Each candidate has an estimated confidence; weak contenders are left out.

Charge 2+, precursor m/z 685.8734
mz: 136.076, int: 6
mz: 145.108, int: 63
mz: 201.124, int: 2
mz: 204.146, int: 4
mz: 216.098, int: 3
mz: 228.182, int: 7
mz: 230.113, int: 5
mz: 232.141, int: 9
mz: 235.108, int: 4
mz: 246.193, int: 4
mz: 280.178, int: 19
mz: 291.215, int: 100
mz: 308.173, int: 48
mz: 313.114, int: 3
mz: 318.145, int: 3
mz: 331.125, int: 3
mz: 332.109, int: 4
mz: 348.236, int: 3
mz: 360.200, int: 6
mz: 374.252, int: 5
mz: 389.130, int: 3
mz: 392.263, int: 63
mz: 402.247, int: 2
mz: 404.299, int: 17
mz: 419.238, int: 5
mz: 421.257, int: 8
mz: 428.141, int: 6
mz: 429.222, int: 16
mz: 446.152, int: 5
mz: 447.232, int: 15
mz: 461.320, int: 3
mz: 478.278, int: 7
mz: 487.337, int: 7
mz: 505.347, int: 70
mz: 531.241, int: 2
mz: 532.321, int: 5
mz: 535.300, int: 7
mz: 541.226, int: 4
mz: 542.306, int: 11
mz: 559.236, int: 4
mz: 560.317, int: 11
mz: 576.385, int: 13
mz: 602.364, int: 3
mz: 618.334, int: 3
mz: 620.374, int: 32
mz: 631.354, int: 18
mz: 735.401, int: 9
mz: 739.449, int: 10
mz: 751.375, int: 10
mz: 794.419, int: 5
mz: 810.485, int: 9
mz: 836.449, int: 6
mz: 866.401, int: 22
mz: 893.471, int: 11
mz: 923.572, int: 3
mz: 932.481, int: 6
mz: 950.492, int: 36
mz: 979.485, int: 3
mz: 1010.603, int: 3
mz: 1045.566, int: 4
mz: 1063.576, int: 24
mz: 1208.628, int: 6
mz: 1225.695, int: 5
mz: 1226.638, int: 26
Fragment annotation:
y1 +K(itraq4): 291.215
y2 +T: 392.263
y3 +L: 505.347
y4 +D: 620.374
y5 +D: 735.401
y6 +T: 836.449
y7 +G: 893.471
y8 +G: 950.492
y9 +L: 1063.576
b1 +(itraq4)-Y: 308.173
b2 +L: 421.257
b3 +G: 478.278
b4 +G: 535.300
b6 +TD: 751.375
b7 +D: 866.401
b8 +L: 979.485
y2-18: 374.252
y3-18: 487.337
y4-18: 602.364
y8-18: 932.481
y9-18: 1045.566
b5-18: 618.334
a1: 280.178
internal-GGT: 216.098
internal-GGTD: 331.125
internal-TDD: 332.109
internal-GTDD: 389.130
Imm-Y: 136.076
tag ion: 145.108
Candidates:
1. (itraq4)-YLGGTDDLTK(itraq4) - 0.99
Modifications: an iTRAQ 4-plex tag on the N-terminus and an iTRAQ 4-plex tag on K10
Precursor error: -0.8 ppm
Bond coverage: 9 of 9
Protein match: Carboxylesterase 1D (Ces1d, Q8VCT4)
Location: 401-410
Protein's organism: Mus musculus
Precursor neutral mass: 1369.732 Da

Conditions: Biological source: Mus musculus. Experimental condition: material: sperm; itraq mix: Cmtm4 knockout and wild type. Enzyme: trypsin. Spectra from Q Exactive.